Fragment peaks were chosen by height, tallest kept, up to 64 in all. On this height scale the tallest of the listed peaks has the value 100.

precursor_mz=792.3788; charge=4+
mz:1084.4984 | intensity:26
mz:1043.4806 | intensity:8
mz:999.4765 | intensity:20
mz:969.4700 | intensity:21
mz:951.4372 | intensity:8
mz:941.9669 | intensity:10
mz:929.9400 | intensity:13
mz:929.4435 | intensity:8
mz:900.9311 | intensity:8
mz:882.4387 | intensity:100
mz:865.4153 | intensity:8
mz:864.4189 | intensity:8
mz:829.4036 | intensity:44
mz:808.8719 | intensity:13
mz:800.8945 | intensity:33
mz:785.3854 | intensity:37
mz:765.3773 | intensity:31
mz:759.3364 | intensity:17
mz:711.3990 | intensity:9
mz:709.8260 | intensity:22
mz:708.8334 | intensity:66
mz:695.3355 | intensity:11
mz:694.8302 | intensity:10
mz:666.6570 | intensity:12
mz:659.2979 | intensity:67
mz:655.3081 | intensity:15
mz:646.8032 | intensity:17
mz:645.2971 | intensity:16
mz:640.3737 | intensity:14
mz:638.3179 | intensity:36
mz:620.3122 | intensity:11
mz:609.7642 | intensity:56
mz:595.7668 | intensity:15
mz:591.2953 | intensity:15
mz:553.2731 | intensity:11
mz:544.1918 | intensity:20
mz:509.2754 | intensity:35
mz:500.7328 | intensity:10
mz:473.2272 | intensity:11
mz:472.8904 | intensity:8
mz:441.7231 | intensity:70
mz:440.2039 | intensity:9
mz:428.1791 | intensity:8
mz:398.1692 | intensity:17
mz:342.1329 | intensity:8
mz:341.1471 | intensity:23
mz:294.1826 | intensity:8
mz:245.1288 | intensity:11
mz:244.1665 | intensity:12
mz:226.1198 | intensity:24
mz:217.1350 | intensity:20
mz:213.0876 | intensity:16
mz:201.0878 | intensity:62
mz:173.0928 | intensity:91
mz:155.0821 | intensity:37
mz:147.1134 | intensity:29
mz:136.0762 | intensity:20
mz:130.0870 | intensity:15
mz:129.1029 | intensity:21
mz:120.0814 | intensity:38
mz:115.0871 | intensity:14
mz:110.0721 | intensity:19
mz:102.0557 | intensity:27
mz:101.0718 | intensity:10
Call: AEPDESN[Deamidated]ARYFHVVIAGPQDSPFEGGTFK
Conf.: secure
Lower-ranked matches: none found
Chemical formula: C142H204N36O47
Theoretical neutral mass: 3165.4680 Da
Intensity explained: 62%
Cleavages seen: 14 of 28
Protein match: Ubiquitin-conjugating enzyme E2 N (UBE2N, P61088)
Location: 25-53
Order taken from the database: A1-E2, P3-V13, P18-Q19, G25-T27
Peak identities:
mz:1084.4984 | intensity:26 | ann:y10
mz:1043.4806 | intensity:8 | ann:unknown
mz:999.4765 | intensity:20 | ann:unknown
mz:969.4700 | intensity:21 | ann:y9
mz:951.4372 | intensity:8 | ann:unknown
mz:941.9669 | intensity:10 | ann:unknown
mz:929.9400 | intensity:13 | ann:b17^2+ 13C
mz:929.4435 | intensity:8 | ann:b17^2+
mz:900.9311 | intensity:8 | ann:b16^2+
mz:882.4387 | intensity:100 | ann:y8
mz:865.4153 | intensity:8 | ann:b15^2+
mz:864.4189 | intensity:8 | ann:unknown
mz:829.4036 | intensity:44 | ann:unknown
mz:808.8719 | intensity:13 | ann:b14^2+
mz:800.8945 | intensity:33 | ann:unknown
mz:785.3854 | intensity:37 | ann:y7
mz:765.3773 | intensity:31 | ann:unknown
mz:759.3364 | intensity:17 | ann:b13^2+
mz:711.3990 | intensity:9 | ann:unknown
mz:709.8260 | intensity:22 | ann:unknown
mz:708.8334 | intensity:66 | ann:unknown
mz:695.3355 | intensity:11 | ann:unknown
mz:694.8302 | intensity:10 | ann:unknown
mz:666.6570 | intensity:12 | ann:unknown
mz:659.2979 | intensity:67 | ann:unknown
mz:655.3081 | intensity:15 | ann:y12^2+
mz:646.8032 | intensity:17 | ann:unknown
mz:645.2971 | intensity:16 | ann:unknown
mz:640.3737 | intensity:14 | ann:unknown
mz:638.3179 | intensity:36 | ann:y6
mz:620.3122 | intensity:11 | ann:y6-H2O
mz:609.7642 | intensity:56 | ann:unknown
mz:595.7668 | intensity:15 | ann:unknown
mz:591.2953 | intensity:15 | ann:unknown
mz:553.2731 | intensity:11 | ann:unknown
mz:544.1918 | intensity:20 | ann:int. PDESN[Deamidated]
mz:509.2754 | intensity:35 | ann:y5
mz:500.7328 | intensity:10 | ann:unknown
mz:473.2272 | intensity:11 | ann:unknown
mz:472.8904 | intensity:8 | ann:unknown
mz:441.7231 | intensity:70 | ann:y8^2+
mz:440.2039 | intensity:9 | ann:unknown
mz:428.1791 | intensity:8 | ann:int. PQDS
mz:398.1692 | intensity:17 | ann:int. GPQD
mz:342.1329 | intensity:8 | ann:int. EPD
mz:341.1471 | intensity:23 | ann:int. PQD
mz:294.1826 | intensity:8 | ann:y2
mz:245.1288 | intensity:11 | ann:int. PF
mz:244.1665 | intensity:12 | ann:unknown
mz:226.1198 | intensity:24 | ann:int. PQ
mz:217.1350 | intensity:20 | ann:int. PF-CO
mz:213.0876 | intensity:16 | ann:int. PD
mz:201.0878 | intensity:62 | ann:b2
mz:173.0928 | intensity:91 | ann:a2
mz:155.0821 | intensity:37 | ann:int. GP
mz:147.1134 | intensity:29 | ann:y1
mz:136.0762 | intensity:20 | ann:immonium Y
mz:130.0870 | intensity:15 | ann:y1-NH3
mz:129.1029 | intensity:21 | ann:y1-H2O
mz:120.0814 | intensity:38 | ann:immonium F
mz:115.0871 | intensity:14 | ann:unknown
mz:110.0721 | intensity:19 | ann:immonium H
mz:102.0557 | intensity:27 | ann:immonium E
mz:101.0718 | intensity:10 | ann:immonium Q

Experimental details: The origin of the sample is Homo sapiens. Sample conditions: method: Q Exactive, LC-MS/MS. Digested with trypsin. Fragmentation used: HCD.